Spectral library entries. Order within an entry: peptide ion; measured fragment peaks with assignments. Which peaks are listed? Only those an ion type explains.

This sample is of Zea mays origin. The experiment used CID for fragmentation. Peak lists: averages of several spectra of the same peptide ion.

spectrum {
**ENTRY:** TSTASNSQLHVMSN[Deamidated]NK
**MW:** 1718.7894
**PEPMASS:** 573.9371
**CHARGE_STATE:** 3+
(216.095 | 10) int(SQ);
(261.150 | 23) y2;
(463.206 | 12) y4;
(505.227 | 13) b10-18^2;
(511.227 | 16) y14^3;
(579.770 | 24) y10^2;
(594.248 | 28) y5;
(636.800 | 17) y11^2;
(637.293 | 15) y11^2 iso1;
(671.300 | 15) y12-18^2;
(671.802 | 18) y12-17^2;
(680.308 | 91) y12^2;
(693.309 | 20) y6;
(707.304 | 13) y13-17^2;
(715.831 | 36) y13^2;
(730.313 | 12) b14^2;
(757.345 | 15) y14-18^2;
(759.326 | 12) b8-18;
(766.349 | 100) y14^2;
(809.864 | 17) y15^2;
(810.366 | 28) y15^2 iso1;
(810.856 | 14) y15^2 iso2;
(812.363 | 21) y7-18;
(830.367 | 31) y7
}
Conf.: fairly confident
Not ruled out: TSTASNSQLHVMSNN[Deamidated]K - doubtful